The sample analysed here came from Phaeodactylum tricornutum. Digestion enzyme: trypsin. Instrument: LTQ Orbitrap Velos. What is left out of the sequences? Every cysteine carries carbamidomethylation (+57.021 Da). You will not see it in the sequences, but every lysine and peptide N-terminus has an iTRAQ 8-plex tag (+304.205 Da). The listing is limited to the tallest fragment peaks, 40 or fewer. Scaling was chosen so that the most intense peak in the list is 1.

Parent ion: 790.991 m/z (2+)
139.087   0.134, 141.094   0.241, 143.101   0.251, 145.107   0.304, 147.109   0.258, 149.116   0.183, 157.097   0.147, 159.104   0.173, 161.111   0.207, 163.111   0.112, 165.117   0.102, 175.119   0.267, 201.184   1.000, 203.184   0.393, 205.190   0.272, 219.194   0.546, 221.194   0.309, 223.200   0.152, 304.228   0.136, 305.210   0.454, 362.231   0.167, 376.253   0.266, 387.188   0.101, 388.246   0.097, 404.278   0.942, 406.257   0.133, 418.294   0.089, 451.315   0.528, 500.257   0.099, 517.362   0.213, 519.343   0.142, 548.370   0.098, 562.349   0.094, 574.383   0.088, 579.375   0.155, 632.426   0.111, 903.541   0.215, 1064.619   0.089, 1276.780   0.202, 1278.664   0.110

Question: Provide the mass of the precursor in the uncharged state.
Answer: The calculation (m/z − 1.00728) × 2 returns 1579.967 Da.

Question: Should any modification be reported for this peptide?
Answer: None to report.

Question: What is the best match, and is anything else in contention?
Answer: VIGSELVQK
Est. probability: 0.99

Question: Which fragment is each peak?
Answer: y1 451.315 | y2 579.375 | y7 1064.619 | b1 404.278 | b2 517.362 | b3 574.383 | b6 903.541 | y2-NH3 562.349 | int. IGSE 387.188 | intact tag 305.210

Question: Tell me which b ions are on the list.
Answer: b1, b2, b3 and b6.